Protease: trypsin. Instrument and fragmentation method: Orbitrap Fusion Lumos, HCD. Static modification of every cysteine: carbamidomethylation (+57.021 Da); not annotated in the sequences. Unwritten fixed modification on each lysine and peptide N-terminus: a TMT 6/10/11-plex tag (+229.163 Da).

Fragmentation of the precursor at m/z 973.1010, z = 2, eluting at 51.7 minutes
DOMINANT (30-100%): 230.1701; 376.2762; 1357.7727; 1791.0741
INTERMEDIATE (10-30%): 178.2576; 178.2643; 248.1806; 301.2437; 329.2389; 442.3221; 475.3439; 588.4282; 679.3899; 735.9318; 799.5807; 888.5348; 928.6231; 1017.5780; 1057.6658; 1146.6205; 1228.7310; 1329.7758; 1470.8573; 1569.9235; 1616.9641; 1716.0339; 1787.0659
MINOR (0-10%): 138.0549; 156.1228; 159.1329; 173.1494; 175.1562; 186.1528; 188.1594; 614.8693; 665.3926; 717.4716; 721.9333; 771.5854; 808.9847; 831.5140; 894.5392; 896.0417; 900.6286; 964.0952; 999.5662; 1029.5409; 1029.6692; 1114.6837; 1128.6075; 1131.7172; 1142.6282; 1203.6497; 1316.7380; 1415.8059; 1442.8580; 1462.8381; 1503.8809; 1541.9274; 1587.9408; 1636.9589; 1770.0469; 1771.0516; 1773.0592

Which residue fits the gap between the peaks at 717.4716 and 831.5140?
The spacing comes out at 114.0424. That corresponds to asparagine (N), residue mass 114.0429.

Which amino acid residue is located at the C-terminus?
K, that is, lysine.

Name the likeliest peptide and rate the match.
VLKEEGNELVK
Chance of being right: 99%

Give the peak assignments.
230.1701 (cleaved tag), 301.2437 (a1), 329.2389 (b1), 376.2762 (y1), 442.3221 (b2), 475.3439 (y2), 588.4282 (y3), 614.8693 (b7 2+), 679.3899 (b8 2+), 717.4716 (y4), 735.9318 (b9 2+), 771.5854 (a3), 799.5807 (b3), 808.9847 (y10 2+), 831.5140 (y5), 888.5348 (y6), 900.6286 (a4), 928.6231 (b4), 964.0952 (parent-H2O 2+), 999.5662 (y7-H2O), 1017.5780 (y7), 1029.6692 (a5), 1057.6658 (b5), 1114.6837 (b6), 1128.6075 (y8-H2O), 1146.6205 (y8), 1228.7310 (b7), 1329.7758 (a8), 1357.7727 (b8), 1442.8580 (a9), 1470.8573 (b9), 1503.8809 (y9), 1541.9274 (a10), 1569.9235 (b10), 1616.9641 (y10)

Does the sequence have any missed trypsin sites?
The chain stayed uncut after K3, which makes 1.

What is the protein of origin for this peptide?
Mitochondrial import receptor subunit TOM34 (Tomm34, A0A3L7HDR5), residues 193 to 203 (shared; other genes: 1).